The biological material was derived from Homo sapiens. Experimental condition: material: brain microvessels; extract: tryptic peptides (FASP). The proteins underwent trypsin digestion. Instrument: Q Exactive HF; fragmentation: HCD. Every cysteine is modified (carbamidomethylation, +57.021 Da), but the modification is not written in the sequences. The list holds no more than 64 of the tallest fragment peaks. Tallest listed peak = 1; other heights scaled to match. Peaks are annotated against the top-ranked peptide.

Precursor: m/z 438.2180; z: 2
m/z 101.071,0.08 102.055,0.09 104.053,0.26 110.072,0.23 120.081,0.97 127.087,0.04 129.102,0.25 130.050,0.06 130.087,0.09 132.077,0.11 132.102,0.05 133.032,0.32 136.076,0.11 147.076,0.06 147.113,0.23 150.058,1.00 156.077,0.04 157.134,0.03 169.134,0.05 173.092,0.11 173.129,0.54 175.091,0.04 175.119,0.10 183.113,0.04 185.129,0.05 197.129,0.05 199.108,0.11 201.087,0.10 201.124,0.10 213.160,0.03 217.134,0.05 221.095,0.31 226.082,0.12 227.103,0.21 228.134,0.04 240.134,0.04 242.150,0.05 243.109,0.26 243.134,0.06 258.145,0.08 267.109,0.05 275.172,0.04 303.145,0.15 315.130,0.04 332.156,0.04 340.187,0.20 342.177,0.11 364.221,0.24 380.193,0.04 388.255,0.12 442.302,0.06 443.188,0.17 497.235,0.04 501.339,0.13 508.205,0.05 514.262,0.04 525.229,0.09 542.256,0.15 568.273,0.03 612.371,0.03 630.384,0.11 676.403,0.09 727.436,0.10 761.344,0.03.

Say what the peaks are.
150.06 (y1 +M); 221.10 (y2 +A); 201.09 (b2 +AE); 315.13 (b3 +N); 443.19 (b4 +Q); 542.26 (b5 +V); 525.23 (b5-NH3); 173.09 (a2); 514.26 (a5); 342.18 (NQV internal); 101.07 (Imm-Q); 102.06 (Imm-E); 104.05 (Imm-M)

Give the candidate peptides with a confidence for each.
1. AENQVLAM (prob. 99%)

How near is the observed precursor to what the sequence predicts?
We calculate m/z 438.2182, so the error is -0.5 ppm.